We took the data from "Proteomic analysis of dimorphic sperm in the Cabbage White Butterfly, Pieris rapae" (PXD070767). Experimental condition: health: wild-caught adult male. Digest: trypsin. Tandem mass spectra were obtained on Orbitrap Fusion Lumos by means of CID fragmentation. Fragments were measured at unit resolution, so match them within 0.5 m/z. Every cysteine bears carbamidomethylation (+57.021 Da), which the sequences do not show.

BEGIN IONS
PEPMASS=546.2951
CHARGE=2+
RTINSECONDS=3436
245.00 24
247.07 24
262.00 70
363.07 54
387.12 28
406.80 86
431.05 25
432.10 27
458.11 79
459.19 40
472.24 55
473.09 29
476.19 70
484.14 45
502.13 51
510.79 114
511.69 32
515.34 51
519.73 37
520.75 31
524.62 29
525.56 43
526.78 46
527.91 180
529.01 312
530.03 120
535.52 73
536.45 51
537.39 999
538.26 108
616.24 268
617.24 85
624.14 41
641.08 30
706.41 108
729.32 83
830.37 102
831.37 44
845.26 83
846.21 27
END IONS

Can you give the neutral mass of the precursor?
1090.576 Da, calculated as (m/z − 1.00728) × 2.

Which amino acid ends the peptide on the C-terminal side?
That is arginine (R).

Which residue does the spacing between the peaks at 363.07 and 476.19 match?
The gap amounts to 113.12; the matching residue is leucine or isoleucine (L/I) at residue mass 113.08.

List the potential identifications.
#1 FNTLSGPSLR - 0.99

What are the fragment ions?
472.24 [y4] | 529.01 [y5] | 616.24 [y6] | 729.32 [y7] | 830.37 [y8] | 262.00 [b2] | 363.07 [b3] | 476.19 [b4] | 406.80 [y8-H2O^2] | 245.00 [b2-NH3] | 458.11 [b4-H2O] | 537.39 [prec-H2O^2] | 530.03 [y5 M+1] | 617.24 [y6 M+1] | 831.37 [y8 M+1]

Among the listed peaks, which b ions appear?
b2, b3 and b4.